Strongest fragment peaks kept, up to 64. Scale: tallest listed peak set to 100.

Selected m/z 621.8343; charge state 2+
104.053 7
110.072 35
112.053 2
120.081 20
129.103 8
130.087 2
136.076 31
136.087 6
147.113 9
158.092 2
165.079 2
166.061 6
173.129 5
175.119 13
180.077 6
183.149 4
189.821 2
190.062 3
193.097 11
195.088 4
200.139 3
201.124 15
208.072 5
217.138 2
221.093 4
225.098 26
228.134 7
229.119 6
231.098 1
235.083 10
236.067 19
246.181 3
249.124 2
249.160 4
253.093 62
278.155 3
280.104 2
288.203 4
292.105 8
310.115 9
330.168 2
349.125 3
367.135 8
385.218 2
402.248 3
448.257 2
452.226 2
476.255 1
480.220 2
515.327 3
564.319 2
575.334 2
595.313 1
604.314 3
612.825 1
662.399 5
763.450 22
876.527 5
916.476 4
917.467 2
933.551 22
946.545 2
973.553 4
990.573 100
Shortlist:
  DHGGITFLNLR 0.99
Precursor error: +1.9 ppm | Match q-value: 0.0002 | Measured neutral mass: 1241.654 Da | Order taken from the database: none
Marked peaks: 110.072: Imm-H, 120.081: Imm-F, 158.092: y1-NH3, 175.119: y1, 195.088: int. HG, 200.139: int. LN-CO, 225.098: a2, 228.134: int. LN, 235.083: b2-H2O, 249.124: int. TF, 253.093: b2, 288.203: y2, 292.105: b3-H2O, 310.115: b3, 349.125: b4-H2O, 367.135: b4, 385.218: y3-NH3, 402.248: y3, 452.226: a5, 480.220: b5, 515.327: y4, 564.319: y10++, 612.825: precursor-H2O++, 662.399: y5, 763.450: y6, 876.527: y7, 933.551: y8, 973.553: y9-NH3, 990.573: y9

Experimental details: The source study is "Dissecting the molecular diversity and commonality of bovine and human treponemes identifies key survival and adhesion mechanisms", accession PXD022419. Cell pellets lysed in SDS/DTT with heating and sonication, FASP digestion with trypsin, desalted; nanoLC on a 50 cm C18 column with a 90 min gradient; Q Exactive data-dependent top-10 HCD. Sample details: organism: Treponema pedis; material: cell pellet. Cleavage enzyme: trypsin. The instrument in this experiment was Q Exactive.